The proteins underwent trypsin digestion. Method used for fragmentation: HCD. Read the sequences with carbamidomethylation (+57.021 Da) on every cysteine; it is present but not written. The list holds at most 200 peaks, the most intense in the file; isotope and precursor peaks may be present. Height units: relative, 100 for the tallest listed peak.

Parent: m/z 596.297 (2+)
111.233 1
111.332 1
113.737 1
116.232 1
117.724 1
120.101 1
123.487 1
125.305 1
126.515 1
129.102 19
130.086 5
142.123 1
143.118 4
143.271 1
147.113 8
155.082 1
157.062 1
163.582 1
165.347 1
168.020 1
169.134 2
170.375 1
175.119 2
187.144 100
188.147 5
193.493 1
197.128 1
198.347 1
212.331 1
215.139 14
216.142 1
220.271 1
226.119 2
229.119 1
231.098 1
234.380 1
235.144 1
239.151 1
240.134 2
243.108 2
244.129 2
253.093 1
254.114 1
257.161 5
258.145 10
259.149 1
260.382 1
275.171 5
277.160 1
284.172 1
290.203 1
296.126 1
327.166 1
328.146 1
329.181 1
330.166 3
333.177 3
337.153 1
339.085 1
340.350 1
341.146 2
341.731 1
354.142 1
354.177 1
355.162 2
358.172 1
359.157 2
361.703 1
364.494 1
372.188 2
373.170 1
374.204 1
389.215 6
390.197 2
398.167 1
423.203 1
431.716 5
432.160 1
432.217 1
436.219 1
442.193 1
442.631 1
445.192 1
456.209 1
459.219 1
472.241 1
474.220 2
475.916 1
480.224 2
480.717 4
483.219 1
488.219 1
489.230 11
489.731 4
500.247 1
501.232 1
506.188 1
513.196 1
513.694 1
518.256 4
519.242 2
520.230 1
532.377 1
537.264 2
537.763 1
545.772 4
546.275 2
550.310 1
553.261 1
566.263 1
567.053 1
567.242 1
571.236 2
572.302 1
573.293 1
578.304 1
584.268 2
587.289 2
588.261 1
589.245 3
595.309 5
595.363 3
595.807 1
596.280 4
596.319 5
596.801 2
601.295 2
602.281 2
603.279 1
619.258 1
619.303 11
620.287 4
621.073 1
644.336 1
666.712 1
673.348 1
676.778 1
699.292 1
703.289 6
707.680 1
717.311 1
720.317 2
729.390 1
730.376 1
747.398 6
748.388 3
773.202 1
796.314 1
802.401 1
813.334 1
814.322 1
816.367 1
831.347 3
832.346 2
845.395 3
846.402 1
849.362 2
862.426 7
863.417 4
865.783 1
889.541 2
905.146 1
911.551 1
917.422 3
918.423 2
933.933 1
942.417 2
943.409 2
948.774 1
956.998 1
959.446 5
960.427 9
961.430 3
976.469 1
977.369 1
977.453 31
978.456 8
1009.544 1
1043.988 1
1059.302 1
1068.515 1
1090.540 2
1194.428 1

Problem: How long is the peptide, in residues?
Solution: Peptide length = 10 residues.

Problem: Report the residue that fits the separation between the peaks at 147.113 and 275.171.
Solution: The gap amounts to 128.058; the matching residue is glutamine (Q) at residue mass 128.059.

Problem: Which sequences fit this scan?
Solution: TLN(deam)DKTENQK
Confidence: 99%

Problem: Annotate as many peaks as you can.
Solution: y1-H2O = 129.102 | y1-NH3 = 130.086 | y1 = 147.113 | a2 = 187.144 | a2 isotope = 188.147 | b2-H2O = 197.128 | b2 = 215.139 | b2 isotope = 216.142 | internal LN(deam) = 229.119 | internal TE = 231.098 | internal NQ = 243.108 | internal DK = 244.129 | y2-H2O = 257.161 | y2-NH3 = 258.145 | y2-NH3 isotope = 259.149 | y2 = 275.171 | b3 = 330.166 | internal N(deam)DK = 359.157 | y3-NH3 = 372.188 | y6²⁺ = 374.204 | y3 = 389.215 | y7-NH3²⁺ = 423.203 | y7²⁺ = 431.716 | y7²⁺ isotope = 432.217 | b4 = 445.192 | internal LN(deam)DK = 472.241 | internal DKTE = 474.220 | y8-H2O²⁺ = 480.224 | y8-NH3²⁺ = 480.717 | y8²⁺ = 489.230 | y8²⁺ isotope = 489.731 | y4-H2O = 500.247 | y4-NH3 = 501.232 | y4 = 518.256 | y9-NH3²⁺ = 537.264 | y9-NH3²⁺ isotope = 537.763 | y9²⁺ = 545.772 | y9²⁺ isotope = 546.275 | b5 = 573.293 | parent-H2O²⁺ = 587.289 | y5-H2O = 601.295 | y5-NH3 = 602.281 | y5-NH3 isotope = 603.279 | y5 = 619.303 | y6-H2O = 729.390 | y6-NH3 = 730.376 | y6 = 747.398 | y7-NH3 = 845.395 | y7-NH3 isotope = 846.402 | y7 = 862.426 | b8 = 917.422 | b8 isotope = 918.423 | y8-H2O = 959.446 | y8-NH3 = 960.427 | y8-NH3 isotope = 961.430 | y8 = 977.453 | y8 isotope = 978.456 | y9 = 1090.540

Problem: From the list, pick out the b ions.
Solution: b2, b3, b4, b5 and b8.

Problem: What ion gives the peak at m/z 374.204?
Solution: The ion at m/z 374.204 is y6²⁺, corresponding to the last 6 residues (KTENQK), charge 2+.